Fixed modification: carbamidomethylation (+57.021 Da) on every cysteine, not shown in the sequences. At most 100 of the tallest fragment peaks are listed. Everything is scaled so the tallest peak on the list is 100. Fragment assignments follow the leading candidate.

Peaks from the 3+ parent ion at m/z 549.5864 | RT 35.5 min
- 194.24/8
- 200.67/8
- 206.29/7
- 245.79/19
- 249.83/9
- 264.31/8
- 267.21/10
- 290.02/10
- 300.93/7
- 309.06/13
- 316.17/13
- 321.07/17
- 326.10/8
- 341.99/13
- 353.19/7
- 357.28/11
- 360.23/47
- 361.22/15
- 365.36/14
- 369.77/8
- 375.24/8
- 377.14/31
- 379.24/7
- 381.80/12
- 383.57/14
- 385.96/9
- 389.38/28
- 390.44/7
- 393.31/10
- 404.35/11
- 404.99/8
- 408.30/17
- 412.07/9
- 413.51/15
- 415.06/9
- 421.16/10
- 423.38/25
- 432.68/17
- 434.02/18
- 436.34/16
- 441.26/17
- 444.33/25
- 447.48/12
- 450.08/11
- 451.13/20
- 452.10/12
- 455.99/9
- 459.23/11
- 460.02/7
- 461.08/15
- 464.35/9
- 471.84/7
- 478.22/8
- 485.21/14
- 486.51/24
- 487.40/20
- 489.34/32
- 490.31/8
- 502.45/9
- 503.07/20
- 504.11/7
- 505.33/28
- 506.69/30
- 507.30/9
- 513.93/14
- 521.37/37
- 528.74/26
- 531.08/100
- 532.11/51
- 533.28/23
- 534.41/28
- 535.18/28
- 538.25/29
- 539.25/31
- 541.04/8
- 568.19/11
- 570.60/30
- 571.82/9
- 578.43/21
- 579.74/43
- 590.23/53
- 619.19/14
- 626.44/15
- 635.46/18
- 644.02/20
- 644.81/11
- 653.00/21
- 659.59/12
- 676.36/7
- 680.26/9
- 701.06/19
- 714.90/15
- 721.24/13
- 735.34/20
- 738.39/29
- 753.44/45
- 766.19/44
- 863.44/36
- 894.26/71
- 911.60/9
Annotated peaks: 360.23 (y3 +ANR); 489.34 (y4 +E); 590.23 (y5 +T); 753.44 (y6 +Y); 377.14 (y6²⁺); 441.26 (y7²⁺ +Q); 539.25 (b4); 766.19 (b6 +NL); 894.26 (b7 +Q); 579.74 (b9²⁺ +YT); 361.22 (y3 iso1); 490.31 (y4 iso1)
Candidate: YDIM[Oxidation]NLQYTEANR (almost certain)
PTMs: oxidation on M4
Molecular formula: C70H107N19O25S
Calculated mass: 1645.7406 Da
Mass error: -2.0 ppm
Share of listed intensity explained: 23%
Backbone bonds with an ion: 6 of 12
Organism: Mus musculus
Measured neutral mass: 1645.737 Da
Residues whose order the peaks leave open: Y1-M4, N5-L6, A11-R13

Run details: The sample was obtained from Mus musculus. Protease for the digest: trypsin. The fragmentation method was CID, and the measurements were made on LTQ Orbitrap. Fragment m/z values are accurate only to about 0.5.